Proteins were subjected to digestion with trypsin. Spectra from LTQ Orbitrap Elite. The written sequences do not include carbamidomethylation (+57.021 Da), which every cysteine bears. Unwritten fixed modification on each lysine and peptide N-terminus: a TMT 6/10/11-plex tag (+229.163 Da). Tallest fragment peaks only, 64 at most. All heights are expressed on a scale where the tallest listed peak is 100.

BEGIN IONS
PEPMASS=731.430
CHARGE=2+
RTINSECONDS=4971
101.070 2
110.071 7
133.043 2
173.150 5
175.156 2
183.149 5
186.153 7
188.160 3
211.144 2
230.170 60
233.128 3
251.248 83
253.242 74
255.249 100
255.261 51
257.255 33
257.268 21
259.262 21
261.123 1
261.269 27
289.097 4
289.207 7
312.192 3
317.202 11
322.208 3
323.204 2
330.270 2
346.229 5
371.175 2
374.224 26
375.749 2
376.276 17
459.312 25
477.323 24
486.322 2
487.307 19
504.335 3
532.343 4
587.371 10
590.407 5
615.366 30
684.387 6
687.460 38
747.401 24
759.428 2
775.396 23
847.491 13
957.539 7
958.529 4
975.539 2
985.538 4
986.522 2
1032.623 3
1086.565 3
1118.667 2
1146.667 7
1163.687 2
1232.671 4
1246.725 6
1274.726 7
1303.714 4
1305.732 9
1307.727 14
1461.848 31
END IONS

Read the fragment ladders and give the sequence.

Neutral precursor mass: 1460.845 Da, from m/z 731.430 at charge 2+.

In the y series, reading runs from the C-terminus and begins at water plus a proton (19.018):
y1 376.276: +357.258 = K(+229.16)
y2 477.323: +101.047 = T
y3 590.407: +113.084 = L/I
y4 687.460: +97.053 = P
y5 847.491: +160.031 = C(+57.02)
The last y ion falls 614.36 short of MH+, which corresponds to a gap of unknown composition

b series | from N-terminus | start H+ (1.007):
b1 317.202: +316.195 = S with the terminal +229.16
b2 374.224: +57.022 = G
b3 487.307: +113.083 = L/I
b4 615.366: +128.059 = Q
b5 775.396: +160.030 = C(+57.02)
b7 985.538: +210.142 = a gap, perhaps L/I + P
Last b -> MH+ - H2O (whole peptide): 458.30 = a gap, perhaps K(+229.16) + T

The sequence assigned to this spectrum is SGIQCPITK, and its computed mass is 1460.843 Da. The ladders do not distinguish L from I.

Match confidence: 0.99
Assignments: 376.276 is y1; 477.323 is y2; 590.407 is y3; 687.460 is y4; 847.491 is y5; 317.202 is b1; 374.224 is b2; 487.307 is b3; 615.366 is b4; 775.396 is b5; 985.538 is b7; 957.539 is y6-H2O; 958.529 is y6-NH3; 289.207 is a1; 346.229 is a2; 459.312 is a3; 587.371 is a4; 747.401 is a5; 1461.848 is p; 312.192 is int(PIT); 371.175 is int(CPI); 101.070 is Q immonium; 133.043 is C(cam) immonium; 230.170 is intact tag